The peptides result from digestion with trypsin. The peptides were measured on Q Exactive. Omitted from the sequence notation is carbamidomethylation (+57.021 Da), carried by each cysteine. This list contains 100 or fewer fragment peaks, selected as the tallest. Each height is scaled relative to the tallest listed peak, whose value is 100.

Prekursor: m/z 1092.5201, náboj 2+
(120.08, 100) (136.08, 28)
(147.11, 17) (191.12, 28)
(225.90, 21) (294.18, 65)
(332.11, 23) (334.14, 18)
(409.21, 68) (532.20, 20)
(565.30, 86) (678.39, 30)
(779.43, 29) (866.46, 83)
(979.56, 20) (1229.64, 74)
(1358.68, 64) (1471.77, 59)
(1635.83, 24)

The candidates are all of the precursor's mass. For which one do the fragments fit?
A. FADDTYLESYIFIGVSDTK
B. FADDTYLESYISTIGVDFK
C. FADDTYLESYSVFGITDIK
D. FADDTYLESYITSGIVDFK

Candidate B: FADDTYLESYISTIGVDFK. Matching b and y ions: 7 for A, 12 for B, 6 for C and 10 for D.

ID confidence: confident, 99%
Assignments:
ion	m/z
Imm-F	120.08
Imm-Y	136.08
y1	147.11
a2	191.12
y2	294.18
DDT internal	332.11
b3	334.14
y3	409.21
b5-H2O	532.20
y5	565.30
y6	678.39
y7	779.43
y8	866.46
y9	979.56
y11	1229.64
y12	1358.68
y13	1471.77